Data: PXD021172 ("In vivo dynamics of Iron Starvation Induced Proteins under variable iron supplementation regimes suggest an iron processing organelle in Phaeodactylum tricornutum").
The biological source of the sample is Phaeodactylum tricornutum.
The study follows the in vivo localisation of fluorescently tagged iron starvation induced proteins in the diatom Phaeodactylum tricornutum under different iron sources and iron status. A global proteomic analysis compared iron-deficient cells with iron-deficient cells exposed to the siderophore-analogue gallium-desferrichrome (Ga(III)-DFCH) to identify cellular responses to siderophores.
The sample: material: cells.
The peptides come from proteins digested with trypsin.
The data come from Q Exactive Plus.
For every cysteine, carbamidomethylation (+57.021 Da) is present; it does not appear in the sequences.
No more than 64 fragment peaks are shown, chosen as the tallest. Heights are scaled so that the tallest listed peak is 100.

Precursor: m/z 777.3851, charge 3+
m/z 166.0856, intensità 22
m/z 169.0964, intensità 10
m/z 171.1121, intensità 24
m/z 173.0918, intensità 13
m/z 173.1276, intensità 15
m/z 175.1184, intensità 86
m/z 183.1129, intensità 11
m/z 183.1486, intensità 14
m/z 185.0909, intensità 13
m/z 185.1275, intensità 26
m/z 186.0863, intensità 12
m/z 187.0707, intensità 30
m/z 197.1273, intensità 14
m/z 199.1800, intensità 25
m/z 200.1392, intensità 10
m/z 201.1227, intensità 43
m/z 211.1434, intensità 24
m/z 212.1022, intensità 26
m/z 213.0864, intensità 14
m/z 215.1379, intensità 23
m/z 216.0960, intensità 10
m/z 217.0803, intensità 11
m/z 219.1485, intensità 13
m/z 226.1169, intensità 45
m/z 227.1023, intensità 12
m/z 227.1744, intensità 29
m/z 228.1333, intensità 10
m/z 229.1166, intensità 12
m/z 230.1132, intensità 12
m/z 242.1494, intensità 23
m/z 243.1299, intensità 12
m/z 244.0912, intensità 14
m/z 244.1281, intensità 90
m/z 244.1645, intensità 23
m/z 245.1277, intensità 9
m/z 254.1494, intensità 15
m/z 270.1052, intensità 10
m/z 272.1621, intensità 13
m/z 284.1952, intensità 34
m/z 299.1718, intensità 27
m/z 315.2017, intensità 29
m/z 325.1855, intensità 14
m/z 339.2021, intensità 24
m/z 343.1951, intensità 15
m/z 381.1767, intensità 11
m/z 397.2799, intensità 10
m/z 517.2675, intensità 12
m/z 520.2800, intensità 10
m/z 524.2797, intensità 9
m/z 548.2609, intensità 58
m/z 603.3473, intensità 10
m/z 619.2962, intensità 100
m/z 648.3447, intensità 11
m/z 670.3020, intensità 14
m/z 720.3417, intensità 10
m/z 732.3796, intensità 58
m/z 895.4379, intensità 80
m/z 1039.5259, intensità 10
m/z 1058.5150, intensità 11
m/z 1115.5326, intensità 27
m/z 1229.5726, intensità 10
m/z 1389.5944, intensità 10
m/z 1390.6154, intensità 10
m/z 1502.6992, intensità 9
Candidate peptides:
1. ATGILFPQLCNGYYIAGCGVR (almost certain)
Formula: C104H160N28O29S2
Monoisotopic mass: 2329.1347 Da
Bonds covered: 14 of 20
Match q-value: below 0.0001
Species: Phaeodactylum tricornutum
Order not fixed by the main ion series: A1-T2, L5-F6, P7-Q8, G17-V20
Fragment matches:
m/z 166.0856, intensità 22 "unknown"
m/z 169.0964, intensità 10 "unknown"
m/z 171.1121, intensità 24 "unknown"
m/z 173.0918, intensità 13 "b2"
m/z 173.1276, intensità 15 "unknown"
m/z 175.1184, intensità 86 "y1"
m/z 183.1129, intensità 11 "unknown"
m/z 183.1486, intensità 14 "unknown"
m/z 185.0909, intensità 13 "unknown"
m/z 185.1275, intensità 26 "unknown"
m/z 186.0863, intensità 12 "unknown"
m/z 187.0707, intensità 30 "unknown"
m/z 197.1273, intensità 14 "unknown"
m/z 199.1800, intensità 25 "unknown"
m/z 200.1392, intensità 10 "unknown"
m/z 201.1227, intensità 43 "unknown"
m/z 211.1434, intensità 24 "unknown"
m/z 212.1022, intensità 26 "b3-H2O"
m/z 213.0864, intensità 14 "unknown"
m/z 215.1379, intensità 23 "unknown"
m/z 216.0960, intensità 10 "unknown"
m/z 217.0803, intensità 11 "unknown"
m/z 219.1485, intensità 13 "unknown"
m/z 226.1169, intensità 45 "unknown"
m/z 227.1023, intensità 12 "unknown"
m/z 227.1744, intensità 29 "unknown"
m/z 228.1333, intensità 10 "unknown"
m/z 229.1166, intensità 12 "unknown"
m/z 230.1132, intensità 12 "b3"
m/z 242.1494, intensità 23 "int IAG"
m/z 243.1299, intensità 12 "unknown"
m/z 244.0912, intensità 14 "unknown"
m/z 244.1281, intensità 90 "unknown"
m/z 244.1645, intensità 23 "unknown"
m/z 245.1277, intensità 9 "unknown"
m/z 254.1494, intensità 15 "int TGI-H2O"
m/z 270.1052, intensità 10 "unknown"
m/z 272.1621, intensità 13 "int TGI"
m/z 284.1952, intensità 34 "int GIL"
m/z 299.1718, intensità 27 "unknown"
m/z 315.2017, intensità 29 "a4"
m/z 325.1855, intensità 14 "b4-H2O"
m/z 339.2021, intensità 24 "int PQL"
m/z 343.1951, intensità 15 "b4"
m/z 381.1767, intensità 11 "unknown"
m/z 397.2799, intensità 10 "unknown"
m/z 517.2675, intensità 12 "unknown"
m/z 520.2800, intensità 10 "unknown"
m/z 524.2797, intensità 9 "unknown"
m/z 548.2609, intensità 58 "y5"
m/z 603.3473, intensità 10 "b6"
m/z 619.2962, intensità 100 "y6"
m/z 648.3447, intensità 11 "unknown"
m/z 670.3020, intensità 14 "unknown"
m/z 720.3417, intensità 10 "unknown"
m/z 732.3796, intensità 58 "y7"
m/z 895.4379, intensità 80 "y8"
m/z 1039.5259, intensità 10 "unknown"
m/z 1058.5150, intensità 11 "y9"
m/z 1115.5326, intensità 27 "y10"
m/z 1229.5726, intensità 10 "y11"
m/z 1389.5944, intensità 10 "y12"
m/z 1390.6154, intensità 10 "unknown"
m/z 1502.6992, intensità 9 "y13"